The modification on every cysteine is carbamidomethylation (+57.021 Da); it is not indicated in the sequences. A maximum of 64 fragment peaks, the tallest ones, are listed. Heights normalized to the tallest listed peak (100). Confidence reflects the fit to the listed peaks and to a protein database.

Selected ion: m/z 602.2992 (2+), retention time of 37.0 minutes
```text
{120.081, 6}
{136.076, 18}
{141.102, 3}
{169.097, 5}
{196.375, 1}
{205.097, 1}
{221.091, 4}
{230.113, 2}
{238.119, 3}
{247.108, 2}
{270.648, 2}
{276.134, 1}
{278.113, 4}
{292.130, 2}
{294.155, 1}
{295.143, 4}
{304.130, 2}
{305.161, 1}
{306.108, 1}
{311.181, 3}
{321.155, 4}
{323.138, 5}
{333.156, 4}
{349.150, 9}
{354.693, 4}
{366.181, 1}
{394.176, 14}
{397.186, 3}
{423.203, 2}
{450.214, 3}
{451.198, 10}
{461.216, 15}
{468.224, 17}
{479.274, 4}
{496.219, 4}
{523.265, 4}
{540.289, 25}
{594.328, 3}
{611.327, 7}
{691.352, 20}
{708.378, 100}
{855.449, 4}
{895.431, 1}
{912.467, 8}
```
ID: AGYGFPAPGRPN
Assignment confidence: 0.99
Competing matches: none
Mods: none; Calculated monoisotopic mass: 1202.5833 Da; Mass error: +0.5 ppm; Share of listed intensity explained: 76%; Cleavages seen: 6 of 11; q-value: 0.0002; Measured neutral mass: 1202.584 Da; Stretches of unproven order: A1-Y3, P8-R10, P11-N12
Assigned peaks:
  120.081 F immonium
  136.076 Y immonium
  141.102 int(PA-28)
  169.097 int(PA)
  205.097 int(GF)
  221.091 int(GY)
  230.113 y2
  278.113 int(GYG)
  292.130 b3
  311.181 int(PGR)
  321.155 a4
  349.150 b4
  354.693 y7(2+)
  468.224 a5
  479.274 int(PAPGR)
  496.219 b5
  523.265 y5-17
  540.289 y5
  611.327 y6
  691.352 y7-17
  708.378 y7
  855.449 y8
  912.467 y9

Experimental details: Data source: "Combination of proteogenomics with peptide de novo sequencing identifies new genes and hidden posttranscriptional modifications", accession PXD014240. The material is from Sordaria macrospora. Sample details: strain: R19027 (wild type); genotype: wild type; genome: PRJNA391581; material: mycelium; time: 7 days; medium: BMM liquid medium; method: trypsin digestion, pH 8. Digest: trypsin.